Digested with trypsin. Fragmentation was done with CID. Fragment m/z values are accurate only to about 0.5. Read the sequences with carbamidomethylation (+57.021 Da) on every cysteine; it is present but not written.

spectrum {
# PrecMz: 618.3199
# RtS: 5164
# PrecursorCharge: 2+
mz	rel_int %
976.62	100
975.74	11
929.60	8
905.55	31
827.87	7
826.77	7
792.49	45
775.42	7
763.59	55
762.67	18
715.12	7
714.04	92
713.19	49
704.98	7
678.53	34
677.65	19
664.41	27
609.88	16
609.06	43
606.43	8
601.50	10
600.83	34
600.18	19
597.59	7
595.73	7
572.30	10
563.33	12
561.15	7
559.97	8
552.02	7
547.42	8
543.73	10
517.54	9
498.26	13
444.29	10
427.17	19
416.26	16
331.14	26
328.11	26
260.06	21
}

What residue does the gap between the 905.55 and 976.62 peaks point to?
A residue mass of 71.04, that of alanine (A), matches the observed gap of 71.07.

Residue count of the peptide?
Residues: 10.

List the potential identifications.
- MQALQTFNFK[Label:13C(6)15N(2)], probability 0.99

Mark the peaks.
260.06 -> b(2), 331.14 -> b(3), 416.26 -> y(3), 427.17 -> b(4)-17, 444.29 -> b(4), 563.33 -> y(4), 572.30 -> b(5), 609.06 -> parent-18^2+, 664.41 -> y(5), 775.42 -> y(6)-17, 792.49 -> y(6), 905.55 -> y(7), 976.62 -> y(8)

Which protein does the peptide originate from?
Phage anti-repressor protein (NWMN_0995, A0A0H3KC58), residues 1 to 10.

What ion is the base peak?
The m/z 976.62 peak is y(8), meaning the last 8 residues (ALQTFNFK), charge 1+.

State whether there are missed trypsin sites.
Missed cleavages: none.

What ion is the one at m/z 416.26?
m/z 416.26 is y(3): the last 3 residues (NFK), charge 1+.